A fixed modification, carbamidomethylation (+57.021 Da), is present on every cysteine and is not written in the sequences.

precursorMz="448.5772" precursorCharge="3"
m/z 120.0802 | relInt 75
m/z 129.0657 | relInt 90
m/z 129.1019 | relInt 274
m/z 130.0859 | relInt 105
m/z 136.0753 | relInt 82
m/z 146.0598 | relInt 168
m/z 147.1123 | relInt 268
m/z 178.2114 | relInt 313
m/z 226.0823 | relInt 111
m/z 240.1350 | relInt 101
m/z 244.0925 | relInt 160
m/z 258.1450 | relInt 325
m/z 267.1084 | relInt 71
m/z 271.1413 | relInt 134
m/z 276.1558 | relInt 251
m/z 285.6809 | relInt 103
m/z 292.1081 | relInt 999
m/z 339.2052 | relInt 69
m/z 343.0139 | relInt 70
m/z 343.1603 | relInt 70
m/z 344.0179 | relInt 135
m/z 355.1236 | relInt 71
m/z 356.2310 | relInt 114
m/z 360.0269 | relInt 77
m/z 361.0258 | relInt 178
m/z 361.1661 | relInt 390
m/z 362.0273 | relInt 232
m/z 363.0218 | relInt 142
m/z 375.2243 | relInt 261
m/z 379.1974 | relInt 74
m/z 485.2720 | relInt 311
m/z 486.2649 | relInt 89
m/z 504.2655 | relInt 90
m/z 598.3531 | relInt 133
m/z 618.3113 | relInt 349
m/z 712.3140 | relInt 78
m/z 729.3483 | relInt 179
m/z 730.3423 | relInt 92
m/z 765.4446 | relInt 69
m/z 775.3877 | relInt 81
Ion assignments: {"618.3113": "y5", "258.1450": "y2-H2O", "485.2720": "b3", "129.1019": "y1-H2O", "147.1123": "y1", "375.2243": "y3", "276.1558": "y2", "729.3483": "y6-NH3", "598.3531": "b4", "356.2310": "b2", "130.0859": "y1-NH3", "504.2655": "y4", "486.2649": "y4-H2O", "343.1603": "int. NEV", "339.2052": "b2-NH3"}
Match: LK(gg)ELQNEVEK
Conf.: 0.99
PTMs: a diglycine remnant of ubiquitin on K2; Formula: C57H98N16O21; Mass error: +0.4 ppm; Explained intensity: 41%; Bond coverage: 8 of 9; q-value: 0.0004; Order not fixed by the main ion series: L1-K2

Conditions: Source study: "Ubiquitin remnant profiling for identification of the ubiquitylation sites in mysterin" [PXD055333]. The sample analysed here came from Homo sapiens. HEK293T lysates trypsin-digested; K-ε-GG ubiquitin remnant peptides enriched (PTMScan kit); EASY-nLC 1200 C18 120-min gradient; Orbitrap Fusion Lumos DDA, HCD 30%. Sample conditions: strain: HEK293T; material: cells; genotype: mysterin RING finger and ATPase mutant (H4014N/K2426A/K2775A) overexpression; extract: K-ε-GG ubiquitin remnant peptide enrichment. The sample was digested using trypsin. Fragment spectra were generated by HCD and measured on Orbitrap Fusion Lumos.